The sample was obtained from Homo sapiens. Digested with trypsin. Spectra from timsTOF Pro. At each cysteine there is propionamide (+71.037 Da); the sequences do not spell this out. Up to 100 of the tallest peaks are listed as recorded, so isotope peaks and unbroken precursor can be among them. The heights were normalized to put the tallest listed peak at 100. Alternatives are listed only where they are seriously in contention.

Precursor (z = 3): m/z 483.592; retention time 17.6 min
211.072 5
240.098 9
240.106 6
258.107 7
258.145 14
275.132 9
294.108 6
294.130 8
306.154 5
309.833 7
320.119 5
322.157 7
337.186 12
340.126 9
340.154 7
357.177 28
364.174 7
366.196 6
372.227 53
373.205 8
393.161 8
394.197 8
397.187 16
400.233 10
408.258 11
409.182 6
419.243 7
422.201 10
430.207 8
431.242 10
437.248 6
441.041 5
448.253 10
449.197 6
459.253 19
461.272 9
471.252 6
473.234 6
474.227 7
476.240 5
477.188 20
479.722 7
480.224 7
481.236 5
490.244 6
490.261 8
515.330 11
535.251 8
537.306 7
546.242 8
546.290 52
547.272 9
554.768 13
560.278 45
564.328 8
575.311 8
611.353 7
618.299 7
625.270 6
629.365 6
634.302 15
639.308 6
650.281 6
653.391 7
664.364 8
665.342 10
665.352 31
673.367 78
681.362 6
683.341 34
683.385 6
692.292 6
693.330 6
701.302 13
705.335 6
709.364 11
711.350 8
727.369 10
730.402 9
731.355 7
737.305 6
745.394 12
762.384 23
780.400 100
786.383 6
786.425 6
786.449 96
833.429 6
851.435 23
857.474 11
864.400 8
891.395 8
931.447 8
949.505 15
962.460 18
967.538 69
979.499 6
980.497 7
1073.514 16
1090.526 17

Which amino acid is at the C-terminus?
The residue is lysine (K).

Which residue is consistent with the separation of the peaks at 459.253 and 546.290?
Between the peaks lies a gap of 87.037, matching serine (S), for which the residue mass is 87.032.

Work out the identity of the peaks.
372.227 -> y4 | 459.253 -> y5 +S | 546.290 -> y6 +S | 683.341 -> y7 +H | 780.400 -> y8 +P | 851.435 -> y9 +A | 979.499 -> y10 +Q | 490.244 -> y10^2 | 554.768 -> y11^2 +E | 258.145 -> y3-NH3 | 665.342 -> y7-H2O | 762.384 -> y8-H2O | 833.429 -> y9-H2O | 962.460 -> y10-NH3 | 481.236 -> y10-H2O^2 | 1090.526 -> y11-H2O | 306.154 -> int(APH) | 357.177 -> int(QVE) | 409.182 -> int(PHSS)

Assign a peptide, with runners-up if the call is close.
LQVEQAPHSSPGAK, probability 99%

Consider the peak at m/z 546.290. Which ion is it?
m/z 546.290 corresponds to y6, i.e. the last 6 residues (SSPGAK), charge 1+.

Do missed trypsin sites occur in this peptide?
None.

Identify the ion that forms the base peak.
The peak at m/z 780.400 comes from y8, that is, the last 8 residues (PHSSPGAK), charge 1+.